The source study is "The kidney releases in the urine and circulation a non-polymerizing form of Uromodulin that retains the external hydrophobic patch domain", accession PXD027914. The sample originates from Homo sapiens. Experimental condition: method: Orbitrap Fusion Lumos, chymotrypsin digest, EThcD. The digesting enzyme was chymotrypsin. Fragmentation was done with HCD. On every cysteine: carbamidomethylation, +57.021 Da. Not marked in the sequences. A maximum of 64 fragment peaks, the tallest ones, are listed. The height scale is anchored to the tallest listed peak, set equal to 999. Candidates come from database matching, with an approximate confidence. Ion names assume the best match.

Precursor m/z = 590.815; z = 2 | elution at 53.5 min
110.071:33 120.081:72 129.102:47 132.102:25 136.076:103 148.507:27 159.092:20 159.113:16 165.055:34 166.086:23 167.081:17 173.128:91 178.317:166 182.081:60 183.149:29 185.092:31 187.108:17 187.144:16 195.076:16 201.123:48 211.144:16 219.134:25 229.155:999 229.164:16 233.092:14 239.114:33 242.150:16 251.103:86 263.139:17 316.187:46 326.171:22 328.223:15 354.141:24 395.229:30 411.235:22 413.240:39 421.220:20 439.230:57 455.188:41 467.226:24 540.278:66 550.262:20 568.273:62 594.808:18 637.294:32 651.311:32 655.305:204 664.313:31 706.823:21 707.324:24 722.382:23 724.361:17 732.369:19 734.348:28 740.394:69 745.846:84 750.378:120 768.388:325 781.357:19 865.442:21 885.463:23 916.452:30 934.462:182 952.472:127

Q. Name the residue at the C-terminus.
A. L/I, that is, leucine or isoleucine.

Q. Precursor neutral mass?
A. M = (m/z − 1.00728) × 2 = 1179.615 Da.

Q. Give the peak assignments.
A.
* 132.10 = y(1)
* 229.16 = y(2)
* 316.19 = y(3)
* 413.24 = y(4)
* 201.12 = b(2)
* 439.23 = b(4)
* 540.28 = b(5)
* 655.31 = b(6)
* 768.39 = b(7)
* 865.44 = b(8)
* 952.47 = b(9)
* 211.14 = y(2)-H2O
* 395.23 = y(4)-H2O
* 421.22 = b(4)-H2O
* 637.29 = b(6)-H2O
* 750.38 = b(7)-H2O
* 934.46 = b(9)-H2O
* 173.13 = a(2)
* 411.24 = a(4)
* 740.39 = a(7)
* 167.08 = internal PS-H2O
* 185.09 = internal PS
* 239.11 = internal TH
* 326.17 = internal DLP
* 354.14 = internal HTD
* 455.19 = internal THTD
* 467.23 = internal HTDL
* 110.07 = imm(H)

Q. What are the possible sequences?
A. TVTHTDLPSPL [0.99]

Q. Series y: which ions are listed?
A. y1, y2, y3 and y4.

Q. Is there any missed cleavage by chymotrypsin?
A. Zero.